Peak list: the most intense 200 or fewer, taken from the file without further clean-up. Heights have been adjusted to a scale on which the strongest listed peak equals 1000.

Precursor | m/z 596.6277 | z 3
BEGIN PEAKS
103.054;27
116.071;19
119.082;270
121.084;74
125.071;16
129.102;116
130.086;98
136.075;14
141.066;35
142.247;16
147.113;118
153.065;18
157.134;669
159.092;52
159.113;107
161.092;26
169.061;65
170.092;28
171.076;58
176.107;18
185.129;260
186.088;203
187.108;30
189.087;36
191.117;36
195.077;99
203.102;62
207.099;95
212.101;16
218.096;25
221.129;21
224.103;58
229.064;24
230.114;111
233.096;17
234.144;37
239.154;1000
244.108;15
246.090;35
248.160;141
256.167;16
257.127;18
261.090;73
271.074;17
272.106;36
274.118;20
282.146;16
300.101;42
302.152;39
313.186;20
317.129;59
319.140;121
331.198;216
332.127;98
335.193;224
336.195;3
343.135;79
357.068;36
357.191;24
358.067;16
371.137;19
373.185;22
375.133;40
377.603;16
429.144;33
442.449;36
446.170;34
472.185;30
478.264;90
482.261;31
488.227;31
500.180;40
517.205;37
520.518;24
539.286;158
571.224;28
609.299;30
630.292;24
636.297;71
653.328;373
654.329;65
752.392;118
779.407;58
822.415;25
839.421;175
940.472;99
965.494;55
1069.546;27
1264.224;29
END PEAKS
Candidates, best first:
1. AIANMEAFTSVNGFSTK (confidence 0.99)
Modifications: none | Molecular formula: C78H122N20O26S | Calculated monoisotopic mass: 1786.8560 Da | Bond coverage: 12 of 16 | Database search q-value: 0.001 | Neutral mass: 1786.861 Da
Annotated peaks:
116.071,y2-NH3++
129.102,y1-H2O+
130.086,y1-NH3+
147.113,y1+
157.134,a2+
159.092,y3-H2O++
185.129,b2+
248.160,y2+
256.167,b3+
317.129,internal ANM
319.140,internal NGF
332.127,internal MEA
335.193,y3+
336.195,y3+ iso1
375.133,internal NME
446.170,internal ANME
482.261,y4+
539.286,y5+
630.292,b6+
636.297,y6-NH3+
653.328,y6+
654.329,y6+ iso1
752.392,y7+
839.421,y8+
940.472,y9+
1069.546,y10-H2O+

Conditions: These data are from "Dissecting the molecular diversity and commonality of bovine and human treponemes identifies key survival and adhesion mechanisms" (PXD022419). Experimental condition: material: cell pellet. The proteins had been digested by trypsin. Spectrometer: Q Exactive.